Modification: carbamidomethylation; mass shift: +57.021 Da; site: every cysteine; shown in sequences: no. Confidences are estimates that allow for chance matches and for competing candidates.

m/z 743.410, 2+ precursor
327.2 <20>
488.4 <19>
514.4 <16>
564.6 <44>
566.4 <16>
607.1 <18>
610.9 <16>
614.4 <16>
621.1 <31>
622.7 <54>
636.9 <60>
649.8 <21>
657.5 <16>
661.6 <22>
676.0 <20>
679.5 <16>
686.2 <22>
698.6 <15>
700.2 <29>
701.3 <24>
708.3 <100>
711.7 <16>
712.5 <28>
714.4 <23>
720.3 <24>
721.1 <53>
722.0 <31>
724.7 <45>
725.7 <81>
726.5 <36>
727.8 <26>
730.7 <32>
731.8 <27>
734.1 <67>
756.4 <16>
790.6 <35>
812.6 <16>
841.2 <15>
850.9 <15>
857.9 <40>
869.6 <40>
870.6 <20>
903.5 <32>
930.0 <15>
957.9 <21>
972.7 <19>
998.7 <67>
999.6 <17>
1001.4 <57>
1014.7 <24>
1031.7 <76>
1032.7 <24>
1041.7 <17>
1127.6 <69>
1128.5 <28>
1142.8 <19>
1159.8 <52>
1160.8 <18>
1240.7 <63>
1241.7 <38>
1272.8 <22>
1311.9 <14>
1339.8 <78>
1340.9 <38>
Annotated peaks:
488.4	y4
730.7	y6 +IE
972.7	y8 +EL
622.7	y10++ +RD
514.4	b4
756.4	b6 +EL
869.6	b7 +I
998.7	b8 +E
1127.6	b9 +E
564.6	b9++
1240.7	b10 +L
621.1	b10++
1339.8	b11 +V
712.5	y6-H2O
870.6	b7 isotope
999.6	b8 isotope
1128.5	b9 isotope
1241.7	b10 isotope
1340.9	b11 isotope
Interpretation: LERDELIEELVK
Confidence in the match: 0.99
Formula: C65H112N16O23; Intensity explained: 34%; Backbone bonds with an ion: 8 of 11; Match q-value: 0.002; Protein's organism: Bacillus subtilis; Residues the ladder does not order: L1-E2, R3-D4, E5-L6

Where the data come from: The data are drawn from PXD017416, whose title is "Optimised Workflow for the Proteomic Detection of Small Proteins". Taxon: Bacillus subtilis subsp. subtilis str. 168. The sample: strain: 168 trp+; material: cells (intracellular proteins); extract: Lys-C digest; method: LTQ Orbitrap Elite, CID. Fragmentation technique: CID. MS2 resolution: low (0.5 m/z tolerance).